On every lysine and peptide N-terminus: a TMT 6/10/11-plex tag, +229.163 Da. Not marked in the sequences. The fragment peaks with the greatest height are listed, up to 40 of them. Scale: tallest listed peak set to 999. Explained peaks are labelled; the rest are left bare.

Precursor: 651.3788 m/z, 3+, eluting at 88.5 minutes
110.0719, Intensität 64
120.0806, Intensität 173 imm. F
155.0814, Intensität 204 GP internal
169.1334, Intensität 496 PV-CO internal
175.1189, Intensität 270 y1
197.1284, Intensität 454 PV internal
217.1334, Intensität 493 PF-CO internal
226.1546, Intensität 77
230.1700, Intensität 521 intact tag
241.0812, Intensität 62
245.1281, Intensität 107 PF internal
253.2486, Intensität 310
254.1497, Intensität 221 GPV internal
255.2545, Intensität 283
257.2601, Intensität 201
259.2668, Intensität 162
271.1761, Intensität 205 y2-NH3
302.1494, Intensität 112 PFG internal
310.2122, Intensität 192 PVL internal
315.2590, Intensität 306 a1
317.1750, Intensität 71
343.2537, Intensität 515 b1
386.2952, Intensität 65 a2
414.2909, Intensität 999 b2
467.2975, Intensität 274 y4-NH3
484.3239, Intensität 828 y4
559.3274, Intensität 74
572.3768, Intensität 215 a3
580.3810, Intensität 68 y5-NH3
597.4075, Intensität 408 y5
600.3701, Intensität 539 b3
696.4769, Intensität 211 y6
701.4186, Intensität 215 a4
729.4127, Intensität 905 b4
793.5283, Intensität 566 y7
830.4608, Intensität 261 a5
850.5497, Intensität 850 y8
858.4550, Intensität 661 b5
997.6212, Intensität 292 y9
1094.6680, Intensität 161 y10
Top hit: IAWEEPFGPVLPVIR (99%)
PTMs: only the fixed ones
Molecular formula: C92[13C]4H147N20[15N]O22
Calculated mass: 1951.1134 Da
Precursor mass error: +0.6 ppm
Backbone bonds with an ion: 12 of 14
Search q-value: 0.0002
From protein: NADP-dependent glyceraldehyde-3-phosphate dehydrogenase (GAPN, P81406)
Neutral mass: 1951.115 Da
Order not fixed by the main ion series: P12-I14

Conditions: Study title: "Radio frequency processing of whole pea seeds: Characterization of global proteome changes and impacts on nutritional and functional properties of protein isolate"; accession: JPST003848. Origin (species): Lathyrus oleraceus subsp. oleraceus. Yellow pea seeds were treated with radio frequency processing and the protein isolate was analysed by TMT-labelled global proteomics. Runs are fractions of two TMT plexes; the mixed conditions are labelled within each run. Conditions of this sample: material: seed protein isolate. Cleavage enzyme: trypsin. Spectra from Q Exactive.